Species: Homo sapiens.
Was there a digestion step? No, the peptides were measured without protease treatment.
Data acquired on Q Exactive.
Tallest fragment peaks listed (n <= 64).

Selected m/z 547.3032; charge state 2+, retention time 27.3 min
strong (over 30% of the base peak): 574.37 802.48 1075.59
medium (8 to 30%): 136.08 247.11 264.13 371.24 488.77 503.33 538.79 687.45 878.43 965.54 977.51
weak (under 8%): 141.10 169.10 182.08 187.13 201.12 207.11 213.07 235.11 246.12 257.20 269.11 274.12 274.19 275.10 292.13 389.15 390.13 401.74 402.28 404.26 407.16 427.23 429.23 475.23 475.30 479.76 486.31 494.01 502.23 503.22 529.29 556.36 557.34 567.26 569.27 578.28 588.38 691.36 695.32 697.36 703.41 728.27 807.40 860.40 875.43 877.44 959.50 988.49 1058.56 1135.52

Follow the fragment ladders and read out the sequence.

The 2+ precursor ion, m/z 547.3032, has neutral mass 1092.592 Da.

Take water plus a proton (19.018) as the start and read the y series from the C-terminus:
y2 274.19: +255.17 = a gap, perhaps R + V
y3 402.28: +128.09 = K
y4 503.33: +101.05 = T
y5 574.37: +71.04 = A
y6 687.45: +113.08 = L/I
y7 802.48: +115.03 = D
y8 965.54: +163.06 = Y
Between the last y ion and the whole peptide (MH+): 128.06 = Q

Take a proton (1.007) as the start and read the b series from the N-terminus:
b2 292.13: +291.12 = a gap, perhaps Q + Y
b3 407.16: +115.03 = D

So far the sequence reads QYDLATK(255.17 Da), with masses in place of the unread parts. Each L may be isoleucine.

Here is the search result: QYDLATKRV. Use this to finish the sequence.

RV weighs 255.170, for the gap of 255.17.
The peptide's calculated mass is 1092.593 Da.

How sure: near certain
Matched peaks:
- 274.19: y2
- 402.28: y3
- 503.33: y4
- 574.37: y5
- 687.45: y6
- 802.48: y7
- 401.74: y7^2+
- 965.54: y8
- 292.13: b2
- 407.16: b3
- 488.77: b8^2+
- 486.31: y4-NH3
- 556.36: y5-H2O
- 557.34: y5-NH3
- 274.12: b2-H2O
- 275.10: b2-NH3
- 389.15: b3-H2O
- 390.13: b3-NH3
- 502.23: b4-H2O
- 503.22: b4-NH3
- 959.50: b8-NH3
- 479.76: b8-H2O^2+
- 264.13: a2
- 538.79: p-NH3^2+
- 136.08: imm(Y)